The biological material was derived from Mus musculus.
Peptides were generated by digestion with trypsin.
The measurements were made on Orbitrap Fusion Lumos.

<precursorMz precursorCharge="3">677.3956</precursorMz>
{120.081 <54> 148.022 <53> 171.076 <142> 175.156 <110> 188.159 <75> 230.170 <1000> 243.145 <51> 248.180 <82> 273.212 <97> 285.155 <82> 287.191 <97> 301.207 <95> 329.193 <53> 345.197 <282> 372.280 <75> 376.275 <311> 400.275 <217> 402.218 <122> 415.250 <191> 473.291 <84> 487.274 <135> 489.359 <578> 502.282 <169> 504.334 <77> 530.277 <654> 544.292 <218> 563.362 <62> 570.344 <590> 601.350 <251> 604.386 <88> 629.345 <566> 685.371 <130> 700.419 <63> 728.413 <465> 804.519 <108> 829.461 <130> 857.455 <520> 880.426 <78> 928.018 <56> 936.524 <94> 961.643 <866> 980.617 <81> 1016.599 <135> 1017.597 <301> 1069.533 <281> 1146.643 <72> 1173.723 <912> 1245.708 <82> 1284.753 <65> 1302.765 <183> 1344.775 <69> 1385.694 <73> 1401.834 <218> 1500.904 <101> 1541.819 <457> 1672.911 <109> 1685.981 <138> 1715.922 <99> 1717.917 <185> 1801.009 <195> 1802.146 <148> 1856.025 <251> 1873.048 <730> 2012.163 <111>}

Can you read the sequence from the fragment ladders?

From precursor m/z 677.3956 and charge 3+, the neutral mass comes to 2029.165 Da.

y ladder as read from the C-terminus, with water plus a proton (19.018) as the base:
y1 376.275: +357.257 = K(+229.16)
y2 489.359: +113.084 = L/I
y3 604.386: +115.027 = D
y4 961.643: +357.257 = K(+229.16)
y6 1173.723: +212.080 = tentatively D + P, order unknown
y7 1302.765: +129.042 = E
y8 1401.834: +99.069 = V
y9 1500.904: +99.070 = V
y11 1685.981: +185.077 = tentatively A + N, or G + Q, order unknown
Subtract the last y ion from the whole peptide (MH+): 344.19 = possibly D, after taking off the terminal +229.16

b ladder, starting at 1.007 for a proton, read from the N-terminus:
b1 345.197: +344.190 = possibly D, after taking off the terminal +229.16
b2 402.218: +57.021 = G
b3 530.277: +128.059 = Q
b4 629.345: +99.068 = V
b5 728.413: +99.068 = V
b6 857.455: +129.042 = E
b8 1069.533: +212.078 = tentatively D + P, order unknown
b10 1541.819: +472.286 = tentatively D + K(+229.16), order unknown
Subtracting water and the last b ion from MH+: 470.34 = tentatively K(+229.16) + L/I, order unknown

These steps get as far as [gap 344.190]GQVVE[gap 212.078]K(tmt)DLK(tmt), leaving the gaps open. L is written for L/I.

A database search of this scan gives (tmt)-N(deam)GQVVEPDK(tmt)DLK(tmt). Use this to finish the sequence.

- (tmt)-N(deam): calculated 344.190, observed 344.190
- PD: calculated 212.080, observed 212.078
The whole peptide comes to 2029.166 Da, against 2029.165 measured.

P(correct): 99%
Fragment ions: 230.17 (tag ion), 285.16 (internal GQV), 345.20 (b1), 376.28 (y1), 402.22 (b2), 473.29 (internal DK(tmt)), 489.36 (y2), 502.28 (a3), 530.28 (b3), 570.34 (internal PDK(tmt)), 601.35 (a4), 604.39 (y3), 629.35 (b4), 685.37 (internal PDK(tmt)D), 700.42 (a5), 728.41 (b5), 829.46 (a6), 857.46 (b6), 961.64 (y4), 1069.53 (b8), 1173.72 (y6), 1284.75 (y7-18), 1302.77 (y7), 1401.83 (y8), 1500.90 (y9), 1541.82 (b10), 1685.98 (y11)